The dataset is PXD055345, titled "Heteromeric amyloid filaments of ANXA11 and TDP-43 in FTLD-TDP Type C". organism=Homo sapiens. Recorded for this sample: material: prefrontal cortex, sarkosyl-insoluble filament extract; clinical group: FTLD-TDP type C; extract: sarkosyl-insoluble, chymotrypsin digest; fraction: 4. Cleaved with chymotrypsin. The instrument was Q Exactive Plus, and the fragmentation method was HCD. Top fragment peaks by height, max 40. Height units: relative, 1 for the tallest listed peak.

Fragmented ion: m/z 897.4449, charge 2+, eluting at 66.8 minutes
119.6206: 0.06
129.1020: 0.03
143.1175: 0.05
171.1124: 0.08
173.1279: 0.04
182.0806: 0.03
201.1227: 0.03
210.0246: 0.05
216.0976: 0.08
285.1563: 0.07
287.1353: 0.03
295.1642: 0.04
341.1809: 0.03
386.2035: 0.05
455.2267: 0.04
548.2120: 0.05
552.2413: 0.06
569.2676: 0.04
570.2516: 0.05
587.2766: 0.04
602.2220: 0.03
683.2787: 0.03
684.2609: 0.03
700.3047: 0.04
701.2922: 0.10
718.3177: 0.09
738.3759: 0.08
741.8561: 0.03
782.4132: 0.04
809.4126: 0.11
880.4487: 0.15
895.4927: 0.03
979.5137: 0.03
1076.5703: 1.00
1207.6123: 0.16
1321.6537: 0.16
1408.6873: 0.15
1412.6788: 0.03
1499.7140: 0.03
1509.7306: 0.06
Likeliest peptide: VANTSNMPVAAREASIY
Posterior probability: 99%
Modified residues: none
Explained intensity: 87%
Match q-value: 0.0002
Protein's organism: Homo sapiens
Residues whose order the peaks leave open: V1-A2, R12-A14
Fragment annotation: 182.0806: y1 +Y; 295.1642: y2 +I; 738.3759: y6; 809.4126: y7 +A; 880.4487: y8 +A; 979.5137: y9 +V; 1076.5703: y10 +P; 1207.6123: y11 +M; 1321.6537: y12 +N; 1408.6873: y13 +S; 1509.7306: y14 +T; 171.1124: b2 +VA; 285.1563: b3 +N; 386.2035: b4 +T; 587.2766: b6 +SN; 718.3177: b7 +M; 1412.6788: b14; 1499.7140: b15 +S; 455.2267: b5-H2O; 569.2676: b6-H2O; 570.2516: b6-NH3; 700.3047: b7-H2O; 701.2922: b7-NH3; 741.8561: b15-NH3 2+; 143.1175: a2; 173.1279: int. SI-CO; 201.1227: int. SI; 216.0976: int. NT; 287.1353: int. ANT